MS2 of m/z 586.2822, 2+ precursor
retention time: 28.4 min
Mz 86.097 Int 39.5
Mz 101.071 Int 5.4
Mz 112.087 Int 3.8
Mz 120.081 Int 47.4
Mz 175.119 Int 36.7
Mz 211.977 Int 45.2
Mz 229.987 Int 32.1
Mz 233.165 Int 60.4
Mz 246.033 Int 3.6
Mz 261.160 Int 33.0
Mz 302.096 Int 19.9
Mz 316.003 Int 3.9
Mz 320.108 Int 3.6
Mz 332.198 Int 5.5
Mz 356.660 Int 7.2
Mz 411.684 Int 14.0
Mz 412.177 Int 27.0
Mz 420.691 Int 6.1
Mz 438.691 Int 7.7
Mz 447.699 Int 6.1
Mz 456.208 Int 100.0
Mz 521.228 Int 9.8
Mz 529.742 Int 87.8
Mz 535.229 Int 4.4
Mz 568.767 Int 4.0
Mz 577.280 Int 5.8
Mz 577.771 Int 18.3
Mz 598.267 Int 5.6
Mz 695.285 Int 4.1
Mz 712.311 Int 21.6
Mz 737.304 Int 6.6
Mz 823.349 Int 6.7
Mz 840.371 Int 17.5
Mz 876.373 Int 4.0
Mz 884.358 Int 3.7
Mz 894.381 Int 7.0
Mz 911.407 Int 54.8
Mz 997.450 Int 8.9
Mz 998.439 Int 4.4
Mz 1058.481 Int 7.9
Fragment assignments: 456.208 -> y7²⁺ | 529.742 -> y8²⁺ | 233.165 -> a2 | 911.407 -> y7 | 120.081 -> imm(F) | 86.097 -> imm(L/I) | 175.119 -> y1 | 261.160 -> b2 | 412.177 -> y6-NH3²⁺ | 712.311 -> y5 | 577.771 -> prec-NH3²⁺ | 840.371 -> y6 | 411.684 -> y6-H2O²⁺ | 521.228 -> y8-NH3²⁺ | 997.450 -> b8 | 1058.481 -> y8 | 356.660 -> y5²⁺ | 894.381 -> y7-NH3 | 823.349 -> y6-NH3 | 447.699 -> y7-NH3²⁺ | 420.691 -> y6²⁺ | 577.280 -> prec-H2O²⁺ | 598.267 -> y4 | 332.198 -> b3 | 101.071 -> imm(Q) | 695.285 -> y5-NH3 | 112.087 -> imm(R-NH3)
Best hit: LFAQNHND(+57.02)R
Est. probability: 45%
Could also be: LFAQNH(+57.02)NDR (confidence 30%)
Same sequence; the site is what is uncertain.
Observed mass: 1170.550 Da

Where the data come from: Sample origin: Arabidopsis thaliana. The proteins underwent trypsin digestion. Recorded on Q Exactive.